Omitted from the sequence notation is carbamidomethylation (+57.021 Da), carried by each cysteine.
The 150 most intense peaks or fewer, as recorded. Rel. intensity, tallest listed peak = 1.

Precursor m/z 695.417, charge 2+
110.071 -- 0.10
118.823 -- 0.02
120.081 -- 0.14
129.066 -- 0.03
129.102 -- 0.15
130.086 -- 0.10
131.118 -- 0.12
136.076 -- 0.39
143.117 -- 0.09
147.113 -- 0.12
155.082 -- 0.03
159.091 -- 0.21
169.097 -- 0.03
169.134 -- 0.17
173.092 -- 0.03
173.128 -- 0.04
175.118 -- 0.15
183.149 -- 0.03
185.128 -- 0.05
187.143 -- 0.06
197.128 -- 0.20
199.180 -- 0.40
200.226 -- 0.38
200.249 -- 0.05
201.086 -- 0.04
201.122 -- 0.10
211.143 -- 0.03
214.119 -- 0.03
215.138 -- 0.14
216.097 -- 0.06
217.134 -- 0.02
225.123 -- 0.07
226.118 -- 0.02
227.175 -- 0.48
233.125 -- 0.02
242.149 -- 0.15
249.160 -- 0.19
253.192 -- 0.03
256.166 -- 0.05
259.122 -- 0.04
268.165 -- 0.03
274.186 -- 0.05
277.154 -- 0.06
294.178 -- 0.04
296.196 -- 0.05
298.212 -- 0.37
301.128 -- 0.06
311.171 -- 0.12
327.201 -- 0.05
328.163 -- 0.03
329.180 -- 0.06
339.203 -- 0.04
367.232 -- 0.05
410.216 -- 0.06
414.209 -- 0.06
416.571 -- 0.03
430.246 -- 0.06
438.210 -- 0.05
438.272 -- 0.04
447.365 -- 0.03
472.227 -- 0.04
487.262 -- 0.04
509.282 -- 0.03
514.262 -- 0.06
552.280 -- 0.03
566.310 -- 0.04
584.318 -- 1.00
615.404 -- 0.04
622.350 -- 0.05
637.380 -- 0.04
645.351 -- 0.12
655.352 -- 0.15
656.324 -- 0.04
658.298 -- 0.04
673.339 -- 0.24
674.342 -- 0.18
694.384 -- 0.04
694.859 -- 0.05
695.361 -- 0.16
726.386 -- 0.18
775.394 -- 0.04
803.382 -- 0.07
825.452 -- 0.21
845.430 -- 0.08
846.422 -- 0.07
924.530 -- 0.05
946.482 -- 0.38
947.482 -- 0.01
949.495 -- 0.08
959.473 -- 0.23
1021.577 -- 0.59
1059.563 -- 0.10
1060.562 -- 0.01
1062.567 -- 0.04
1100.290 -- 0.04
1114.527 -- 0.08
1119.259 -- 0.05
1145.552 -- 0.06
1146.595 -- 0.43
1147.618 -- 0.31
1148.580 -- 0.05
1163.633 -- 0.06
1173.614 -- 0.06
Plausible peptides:
- LLAAPVVAAPGPWK	near certain
Monoisotopic mass: 1388.8180 Da
Protein's organism: Apis mellifera
Assigned peaks: 584.318 is y5, 1021.577 is y10, 227.175 is b2, 199.180 is a2, 298.212 is b3, 159.091 is W immonium, 825.452 is y8, 726.386 is y7, 242.149 is int(VAA), 655.352 is y6, 129.102 is y1-H2O, 147.113 is y1, 130.086 is y1-NH3, 430.246 is y3, 1163.633 is y12, 296.196 is int(PVV), 367.232 is int(APVV), 256.166 is int(LAA), 924.530 is y9, 438.210 is int(PGPW), 438.272 is int(PVVAA), 487.262 is y4, 339.203 is int(AAPV), 268.165 is int(APV), 226.118 is int(APG)

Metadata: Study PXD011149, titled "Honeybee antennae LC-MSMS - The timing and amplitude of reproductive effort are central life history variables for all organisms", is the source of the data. Species of origin: Apis mellifera. Protein cleavage by trypsin. Spectrometer: Q Exactive.